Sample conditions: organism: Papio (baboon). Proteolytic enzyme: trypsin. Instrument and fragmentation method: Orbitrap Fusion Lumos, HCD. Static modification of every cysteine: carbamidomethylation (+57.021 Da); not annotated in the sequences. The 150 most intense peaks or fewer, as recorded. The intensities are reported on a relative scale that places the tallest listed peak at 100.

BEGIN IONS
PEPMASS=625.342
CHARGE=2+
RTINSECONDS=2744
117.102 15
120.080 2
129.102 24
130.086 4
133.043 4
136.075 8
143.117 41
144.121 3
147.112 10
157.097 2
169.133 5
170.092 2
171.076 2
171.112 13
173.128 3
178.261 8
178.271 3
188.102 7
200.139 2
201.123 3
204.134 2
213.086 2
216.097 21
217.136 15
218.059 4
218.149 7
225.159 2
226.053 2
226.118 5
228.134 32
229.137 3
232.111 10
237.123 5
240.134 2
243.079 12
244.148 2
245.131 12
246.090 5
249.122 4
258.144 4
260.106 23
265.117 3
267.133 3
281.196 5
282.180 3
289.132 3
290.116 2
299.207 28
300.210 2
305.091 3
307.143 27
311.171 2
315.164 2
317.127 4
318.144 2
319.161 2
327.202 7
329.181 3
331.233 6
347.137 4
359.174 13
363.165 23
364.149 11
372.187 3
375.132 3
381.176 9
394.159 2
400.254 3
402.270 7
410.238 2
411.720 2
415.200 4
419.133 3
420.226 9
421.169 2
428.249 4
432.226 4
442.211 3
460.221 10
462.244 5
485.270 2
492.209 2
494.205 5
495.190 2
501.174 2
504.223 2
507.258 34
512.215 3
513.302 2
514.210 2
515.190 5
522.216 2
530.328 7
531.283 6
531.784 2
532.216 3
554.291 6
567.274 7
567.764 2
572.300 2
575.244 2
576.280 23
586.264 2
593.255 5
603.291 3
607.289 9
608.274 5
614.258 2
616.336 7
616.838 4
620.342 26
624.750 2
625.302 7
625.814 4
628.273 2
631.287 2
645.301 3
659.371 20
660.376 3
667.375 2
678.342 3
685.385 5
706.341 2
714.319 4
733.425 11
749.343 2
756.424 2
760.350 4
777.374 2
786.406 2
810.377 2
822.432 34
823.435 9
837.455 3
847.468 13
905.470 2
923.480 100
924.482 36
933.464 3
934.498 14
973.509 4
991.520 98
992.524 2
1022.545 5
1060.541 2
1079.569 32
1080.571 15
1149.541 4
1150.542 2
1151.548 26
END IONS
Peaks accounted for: y1 (147.112); y2 (218.149); y3 (331.233); y4 (402.270); y5 (530.328); y6 (659.371); y7 (822.432); y7²⁺ (411.720); y8 (923.480); y8²⁺ (462.244); y9 (1022.545); y10 (1079.569); b2 (171.112); b3 (228.134); b4 (327.202); b5 (428.249); y1-H2O (129.102); y1-NH3 (130.086); y2-NH3 (201.123); y5-NH3 (513.302); y8-H2O (905.470); y10-H2O²⁺ (531.283); b5-H2O (410.238); a2 (143.117); a3 (200.139); a4 (299.207); a5 (400.254); precursor-H2O²⁺ (616.336); int. GVT-H2O (240.134); int. GVT (258.144); int. TYE (394.159); int. YEQ (421.169); int. YEQA (492.209); int. TYEQ (522.216); imm(Y) (136.075); a2 iso1 (144.121); b3 iso1 (229.137); a4 iso1 (300.210); y10-H2O²⁺ iso1 (531.784); precursor-H2O²⁺ iso1 (616.838); y6 iso1 (660.376); y7 iso1 (823.435); y8 iso1 (924.482); y10 iso1 (1080.571)
Possible sequences: {"GLGVTYEQALAK": "99%"}
Chemical formula: C56H92N14O18
Monoisotopic mass: 1248.6714 Da
Backbone bonds with an ion: 10 of 11
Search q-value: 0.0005
From protein: Microtubule-associated protein (MAP2, A0A8I5R684)
Protein positions: 1073-1084
Peptide ends: one end was not made by the enzyme
Order taken from the database: G1-L2